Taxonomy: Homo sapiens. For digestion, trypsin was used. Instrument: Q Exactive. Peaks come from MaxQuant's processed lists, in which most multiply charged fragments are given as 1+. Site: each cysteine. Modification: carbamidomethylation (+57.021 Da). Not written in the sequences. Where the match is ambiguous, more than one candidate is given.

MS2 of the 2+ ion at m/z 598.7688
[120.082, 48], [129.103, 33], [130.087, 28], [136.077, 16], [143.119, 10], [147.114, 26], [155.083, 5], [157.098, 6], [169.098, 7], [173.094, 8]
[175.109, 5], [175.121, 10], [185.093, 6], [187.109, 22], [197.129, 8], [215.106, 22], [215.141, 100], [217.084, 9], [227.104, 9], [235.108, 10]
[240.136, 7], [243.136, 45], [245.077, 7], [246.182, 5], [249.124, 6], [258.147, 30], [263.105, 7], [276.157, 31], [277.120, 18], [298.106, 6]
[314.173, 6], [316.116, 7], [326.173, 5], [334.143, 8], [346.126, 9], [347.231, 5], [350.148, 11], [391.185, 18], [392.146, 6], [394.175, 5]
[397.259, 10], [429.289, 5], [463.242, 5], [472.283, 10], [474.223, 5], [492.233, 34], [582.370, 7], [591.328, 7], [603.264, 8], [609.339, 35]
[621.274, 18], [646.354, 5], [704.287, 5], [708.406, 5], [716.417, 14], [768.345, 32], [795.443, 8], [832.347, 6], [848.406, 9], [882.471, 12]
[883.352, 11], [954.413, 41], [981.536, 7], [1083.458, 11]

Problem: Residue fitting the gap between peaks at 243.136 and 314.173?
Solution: A gap of 71.037 fits alanine (A), residue mass 71.037.

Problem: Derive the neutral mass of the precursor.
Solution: Evaluating 2 × (m/z − 1.00728) gives 1195.523 Da.

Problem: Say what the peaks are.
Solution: 120.082: F immonium | 129.103: y1-18 | 130.087: y1-17 | 147.114: y1 | 215.141: a2 | 217.084: internal TD | 235.108: internal DF-28 | 243.136: b2 | 245.077: internal DE | 249.124: internal FE-28 | 258.147: y2-18 | 263.105: internal DF | 276.157: y2 | 277.120: internal FE | 298.106: internal EAD-18 | 314.173: b3 | 316.116: internal EAD | 334.143: internal ADF | 346.126: internal ETD | 391.185: y3 | 392.146: internal DFE | 474.223: y4-18 | 492.233: y4 | 603.264: y5-18 | 621.274: y5 | 768.345: y6 | 954.413: y8 | 1083.458: y9

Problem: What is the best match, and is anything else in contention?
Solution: LEADFETDEK
Estimated confidence: 99%

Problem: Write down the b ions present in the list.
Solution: b2 and b3.

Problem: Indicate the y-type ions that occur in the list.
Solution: y1, y2, y3, y4, y5, y6, y8 and y9.

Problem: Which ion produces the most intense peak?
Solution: m/z 215.141 is due to a2, that is, the first 2 residues (LE), charge 1+, minus CO.